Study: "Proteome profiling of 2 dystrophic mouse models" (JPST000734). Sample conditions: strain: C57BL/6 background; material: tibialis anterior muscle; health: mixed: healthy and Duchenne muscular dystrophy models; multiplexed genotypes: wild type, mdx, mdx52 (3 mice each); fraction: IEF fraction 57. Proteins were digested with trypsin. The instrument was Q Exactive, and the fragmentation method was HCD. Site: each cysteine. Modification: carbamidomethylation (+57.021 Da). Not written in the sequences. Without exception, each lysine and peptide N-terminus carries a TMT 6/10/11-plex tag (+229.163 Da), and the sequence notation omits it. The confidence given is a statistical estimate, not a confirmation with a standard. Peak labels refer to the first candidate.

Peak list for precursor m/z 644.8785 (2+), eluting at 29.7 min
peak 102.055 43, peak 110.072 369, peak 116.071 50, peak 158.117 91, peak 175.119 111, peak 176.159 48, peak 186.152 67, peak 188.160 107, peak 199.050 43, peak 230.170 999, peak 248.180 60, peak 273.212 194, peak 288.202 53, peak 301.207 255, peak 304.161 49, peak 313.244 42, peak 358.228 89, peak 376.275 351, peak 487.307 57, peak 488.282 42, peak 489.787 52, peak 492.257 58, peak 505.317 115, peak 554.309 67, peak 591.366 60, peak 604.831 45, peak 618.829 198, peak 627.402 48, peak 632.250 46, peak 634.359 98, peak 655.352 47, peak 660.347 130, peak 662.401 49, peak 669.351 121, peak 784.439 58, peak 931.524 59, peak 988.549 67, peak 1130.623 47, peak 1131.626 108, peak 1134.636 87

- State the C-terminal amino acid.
  Lysine, K.

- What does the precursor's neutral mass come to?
  1287.742 Da, where the mass equals 2 times (m/z − 1.00728).

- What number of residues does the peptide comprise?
  Its length is 8 residues.

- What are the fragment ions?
  intact tag	230.170
y1+	376.275
b1+	301.207
a1+	273.212
y2+	505.317
y3+	634.359
b2+	358.228
y7+	988.549
y6+	931.524
b6+	784.439
y2-H2O+	487.307
imm. E	102.055

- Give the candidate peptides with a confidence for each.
  AGPSLEEK
Estimated confidence: 0.99

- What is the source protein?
  Synergin, gamma (Synrg, V9GX40), residues 294 to 301.

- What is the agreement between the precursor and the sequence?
  The computed m/z is 644.8793; the error is therefore -1.2 ppm.

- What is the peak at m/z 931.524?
  The peak at m/z 931.524 comes from y6+, that is, the last 6 residues (PSLEEK), charge 1+.

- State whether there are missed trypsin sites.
  There are none.